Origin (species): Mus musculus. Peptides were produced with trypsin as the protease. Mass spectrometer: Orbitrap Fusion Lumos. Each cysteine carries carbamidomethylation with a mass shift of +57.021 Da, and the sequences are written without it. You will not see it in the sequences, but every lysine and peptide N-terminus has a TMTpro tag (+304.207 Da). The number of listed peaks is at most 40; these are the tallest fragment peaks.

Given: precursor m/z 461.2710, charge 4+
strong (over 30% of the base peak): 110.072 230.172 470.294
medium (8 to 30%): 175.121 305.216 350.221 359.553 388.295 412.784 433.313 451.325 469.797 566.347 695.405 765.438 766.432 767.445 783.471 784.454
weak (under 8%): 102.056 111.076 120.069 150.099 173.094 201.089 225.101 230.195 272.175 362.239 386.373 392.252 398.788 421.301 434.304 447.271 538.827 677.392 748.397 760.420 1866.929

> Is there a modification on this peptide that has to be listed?
Modifications to report: none.

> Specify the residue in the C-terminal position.
Lysine (K).

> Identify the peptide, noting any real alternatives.
SKDHAEDK
Confidence in the match: 99%

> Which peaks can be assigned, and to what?
451.325 → y1
566.347 → y2
695.405 → y3
766.432 → y4
392.252 → b1
412.784 → b2²⁺
470.294 → b3²⁺
538.827 → b4²⁺
359.553 → b4³⁺
433.313 → y1-H2O
434.304 → y1-NH3
677.392 → y3-H2O
173.094 → AE-CO internal
201.089 → AE internal
102.056 → immonium E
110.072 → immonium H
305.216 → cleaved tag
111.076 → immonium H 13C

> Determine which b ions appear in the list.
b1, b2, b3 and b4.

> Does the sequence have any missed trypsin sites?
Missed cleavages: 1; C-terminal to K2.

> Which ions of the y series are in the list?
y1, y2, y3 and y4.